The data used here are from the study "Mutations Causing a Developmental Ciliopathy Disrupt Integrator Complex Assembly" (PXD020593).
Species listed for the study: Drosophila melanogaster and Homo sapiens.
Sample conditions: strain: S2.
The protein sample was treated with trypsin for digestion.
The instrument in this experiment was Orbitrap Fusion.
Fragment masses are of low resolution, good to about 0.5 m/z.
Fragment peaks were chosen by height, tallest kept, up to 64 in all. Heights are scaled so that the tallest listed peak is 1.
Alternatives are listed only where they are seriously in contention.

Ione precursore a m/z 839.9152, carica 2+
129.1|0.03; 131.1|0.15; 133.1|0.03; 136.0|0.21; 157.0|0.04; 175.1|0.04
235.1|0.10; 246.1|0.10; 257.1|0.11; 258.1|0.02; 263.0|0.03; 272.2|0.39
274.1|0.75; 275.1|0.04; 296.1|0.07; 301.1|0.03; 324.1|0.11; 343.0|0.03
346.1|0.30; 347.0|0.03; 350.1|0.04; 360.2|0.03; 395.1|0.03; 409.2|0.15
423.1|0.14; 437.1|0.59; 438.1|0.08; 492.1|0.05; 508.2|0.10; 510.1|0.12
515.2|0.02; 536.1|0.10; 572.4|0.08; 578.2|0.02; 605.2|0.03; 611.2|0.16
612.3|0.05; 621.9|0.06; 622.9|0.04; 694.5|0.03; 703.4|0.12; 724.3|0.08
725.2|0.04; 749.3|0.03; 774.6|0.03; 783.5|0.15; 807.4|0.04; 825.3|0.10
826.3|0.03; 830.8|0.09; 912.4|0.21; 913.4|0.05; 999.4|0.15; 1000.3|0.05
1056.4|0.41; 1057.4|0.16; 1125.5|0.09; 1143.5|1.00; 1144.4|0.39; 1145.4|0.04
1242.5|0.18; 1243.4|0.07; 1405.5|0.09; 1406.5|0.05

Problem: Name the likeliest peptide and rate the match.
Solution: {"IC(cam)YVSGSSTLTTHPR": "99%"}

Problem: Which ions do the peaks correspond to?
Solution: imm(Y) (136.0) | y1-H2O (157.0) | y1 (175.1) | a2 (246.1) | y2 (272.2) | b2 (274.1) | y3 (409.2) | b3 (437.1) | b3+i (438.1) | y4-H2O (492.1) | a4 (508.2) | y4 (510.1) | b4 (536.1) | y11^2 (572.4) | b5-H2O (605.2) | y5 (611.2) | y5+i (612.3) | y12^2 (621.9) | y13^2 (703.4) | y6 (724.3) | y6+i (725.2) | b7-H2O (749.3) | y14^2 (783.5) | y7-H2O (807.4) | y7 (825.3) | precursor-H2O^2 (830.8) | y8 (912.4) | y8+i (913.4) | y9 (999.4) | y9+i (1000.3) | y10 (1056.4) | y10+i (1057.4) | y11-H2O (1125.5) | y11 (1143.5) | y11+i (1144.4) | y12 (1242.5) | y12+i (1243.4) | y13 (1405.5) | y13+i (1406.5)

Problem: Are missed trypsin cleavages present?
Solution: No missed cleavages.

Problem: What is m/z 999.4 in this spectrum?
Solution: m/z 999.4 is identified as y9, representing the last 9 residues (SSTLTTHPR), charge 1+.

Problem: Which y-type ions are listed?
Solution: y1, y2, y3, y4, y5, y6, y7, y8, y9, y10, y11, y12, y13 and y14.